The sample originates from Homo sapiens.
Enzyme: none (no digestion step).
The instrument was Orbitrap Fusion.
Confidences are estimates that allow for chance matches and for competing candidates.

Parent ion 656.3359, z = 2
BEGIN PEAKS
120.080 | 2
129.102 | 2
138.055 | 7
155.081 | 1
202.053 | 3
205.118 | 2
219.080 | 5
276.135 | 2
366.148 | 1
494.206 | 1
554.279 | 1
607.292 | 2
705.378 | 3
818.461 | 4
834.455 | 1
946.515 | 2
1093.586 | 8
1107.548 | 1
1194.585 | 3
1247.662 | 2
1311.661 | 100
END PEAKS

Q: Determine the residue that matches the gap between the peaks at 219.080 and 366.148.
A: Peak-to-peak difference 147.068; matches phenylalanine (F), residue mass 147.068.

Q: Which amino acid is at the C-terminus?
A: It is valine (V).

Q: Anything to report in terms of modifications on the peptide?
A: Yes, the following: oxidation on M2.

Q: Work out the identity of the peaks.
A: imm(F) = 120.080, b2-CH4SO = 155.081, y2 = 205.118, b2 = 219.080, b3 = 366.148, b4 = 494.206, b10++ = 554.279, b5 = 607.292, y7 = 705.378, y8 = 818.461, b7 = 834.455, y9 = 946.515, y10 = 1093.586, b10 = 1107.548, b11 = 1194.585, precursor = 1311.661

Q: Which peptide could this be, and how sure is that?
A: AM(+15.99)FQIKVGSESV (prob. 99%)

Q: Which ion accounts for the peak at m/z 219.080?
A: mz=219.080; ion=b2; description=the first 2 residues (AM), charge 1+